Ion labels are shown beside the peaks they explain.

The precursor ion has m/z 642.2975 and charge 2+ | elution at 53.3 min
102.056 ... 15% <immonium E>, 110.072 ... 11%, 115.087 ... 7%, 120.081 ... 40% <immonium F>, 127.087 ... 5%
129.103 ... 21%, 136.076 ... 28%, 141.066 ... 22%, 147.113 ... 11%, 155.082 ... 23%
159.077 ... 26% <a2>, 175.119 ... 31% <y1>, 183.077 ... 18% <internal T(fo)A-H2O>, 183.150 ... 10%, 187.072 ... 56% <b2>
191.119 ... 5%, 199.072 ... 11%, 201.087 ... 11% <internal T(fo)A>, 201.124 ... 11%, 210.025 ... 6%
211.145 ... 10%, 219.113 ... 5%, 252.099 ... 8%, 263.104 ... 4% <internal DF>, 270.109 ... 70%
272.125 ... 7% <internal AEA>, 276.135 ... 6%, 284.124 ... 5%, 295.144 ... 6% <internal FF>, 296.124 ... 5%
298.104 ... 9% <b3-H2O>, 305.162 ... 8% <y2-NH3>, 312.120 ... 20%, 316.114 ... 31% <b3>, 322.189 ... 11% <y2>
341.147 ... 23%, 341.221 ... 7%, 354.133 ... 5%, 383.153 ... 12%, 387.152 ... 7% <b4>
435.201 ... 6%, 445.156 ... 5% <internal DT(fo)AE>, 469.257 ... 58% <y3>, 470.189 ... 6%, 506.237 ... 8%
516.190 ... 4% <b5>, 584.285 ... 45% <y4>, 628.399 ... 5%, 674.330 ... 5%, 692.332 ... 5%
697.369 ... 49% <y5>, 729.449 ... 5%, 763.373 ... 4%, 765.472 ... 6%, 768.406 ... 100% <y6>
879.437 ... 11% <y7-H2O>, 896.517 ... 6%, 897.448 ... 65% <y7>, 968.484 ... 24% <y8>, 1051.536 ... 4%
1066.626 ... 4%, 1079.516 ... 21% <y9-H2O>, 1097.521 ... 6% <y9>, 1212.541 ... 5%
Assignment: ADT(fo)AEAIDFFR
Confidence in the match: highly likely
Alternatives: none
Modifications: formylation on T3 | Molecular formula: C57H82N14O20 | Protein: alcohol dehydrogenase (FUG_LOCUS474722, A0A2H3HJW1) | Precursor neutral mass: 1282.580 Da | Order not shown by the fragments: A1-D2

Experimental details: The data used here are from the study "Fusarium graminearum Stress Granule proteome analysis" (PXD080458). Derived from Fusarium graminearum. Stress granule-enriched fraction separated by SDS-PAGE; bands excised and trypsin digested; EASY-nLC-1000 with PepMap C18, 90 min gradient; Q Exactive, positive mode, data-dependent top-10 HCD. Experimental condition: extract: stress granule-enriched fraction. Protein cleavage by trypsin. The peptides were measured on Q Exactive.